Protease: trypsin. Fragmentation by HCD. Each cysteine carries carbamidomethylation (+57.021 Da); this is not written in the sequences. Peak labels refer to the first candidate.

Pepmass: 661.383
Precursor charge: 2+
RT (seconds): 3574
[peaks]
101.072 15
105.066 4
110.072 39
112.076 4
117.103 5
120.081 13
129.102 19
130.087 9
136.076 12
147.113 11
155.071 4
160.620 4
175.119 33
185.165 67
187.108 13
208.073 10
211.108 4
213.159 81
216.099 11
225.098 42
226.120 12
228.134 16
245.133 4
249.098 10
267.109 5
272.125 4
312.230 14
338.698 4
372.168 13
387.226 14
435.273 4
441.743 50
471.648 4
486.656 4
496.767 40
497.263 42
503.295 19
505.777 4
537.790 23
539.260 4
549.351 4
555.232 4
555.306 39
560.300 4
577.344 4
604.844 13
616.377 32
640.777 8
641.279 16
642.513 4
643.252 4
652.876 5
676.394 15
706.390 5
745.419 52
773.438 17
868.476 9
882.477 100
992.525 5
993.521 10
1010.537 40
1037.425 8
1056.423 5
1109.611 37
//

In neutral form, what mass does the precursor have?
Take the m/z, subtract 1.00728, multiply what remains by 2, and you get 1320.751 Da.

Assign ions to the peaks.
175.119 y1
503.295 y4
616.377 y5
745.419 y6
882.477 y7
441.743 y7++
1010.537 y8
505.777 y8++
1109.611 y9
555.306 y9++
604.844 y10++
213.159 b2
312.230 b3
577.344 b5
706.390 b6
992.525 y8-H2O
993.521 y8-NH3
496.767 y8-H2O++
497.263 y8-NH3++
185.165 a2
549.351 a5
652.876 parent-NH3++
216.099 internal NT
228.134 internal VQ
249.098 internal HE-H2O
267.109 internal HE
101.072 imm(Q)
110.072 imm(H)

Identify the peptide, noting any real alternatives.
LVVQHEINTLR (near certain, 99%)

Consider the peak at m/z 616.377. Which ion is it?
Assignment for m/z 616.377: y5, i.e. the last 5 residues (INTLR), charge 1+.

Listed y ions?
y1, y4, y5, y6, y7, y8, y9 and y10.